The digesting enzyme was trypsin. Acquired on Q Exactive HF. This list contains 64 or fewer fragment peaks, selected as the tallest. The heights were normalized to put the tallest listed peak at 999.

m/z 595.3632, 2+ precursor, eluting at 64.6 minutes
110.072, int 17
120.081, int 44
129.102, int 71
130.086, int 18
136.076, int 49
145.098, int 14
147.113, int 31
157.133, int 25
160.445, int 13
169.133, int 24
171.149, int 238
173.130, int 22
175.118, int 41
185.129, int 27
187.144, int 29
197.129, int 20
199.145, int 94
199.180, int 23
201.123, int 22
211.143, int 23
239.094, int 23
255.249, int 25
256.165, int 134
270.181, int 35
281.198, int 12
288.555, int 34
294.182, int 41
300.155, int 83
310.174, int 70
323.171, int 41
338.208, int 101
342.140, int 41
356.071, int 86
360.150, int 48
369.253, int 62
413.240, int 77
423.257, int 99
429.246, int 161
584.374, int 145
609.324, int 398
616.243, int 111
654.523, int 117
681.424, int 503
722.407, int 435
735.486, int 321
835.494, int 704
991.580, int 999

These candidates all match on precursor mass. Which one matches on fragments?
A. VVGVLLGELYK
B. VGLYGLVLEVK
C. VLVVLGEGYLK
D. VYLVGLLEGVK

The answer is A. Tally of matched b and y ions: 9 for A, 2 for B, 3 for C and 1 for D.

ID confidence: 0.99
Peak labels: 129.102 -> y1-H2O+ | 130.086 -> y1-NH3+ | 136.076 -> imm Y | 147.113 -> y1+ | 171.149 -> a2+ | 199.145 -> b2+ | 256.165 -> b3+ | 270.181 -> internal GVL | 300.155 -> internal LGE | 310.174 -> y2+ | 413.240 -> internal LLGE | 423.257 -> y3+ | 609.324 -> y5+ | 722.407 -> y6+ | 835.494 -> y7+ | 991.580 -> y9+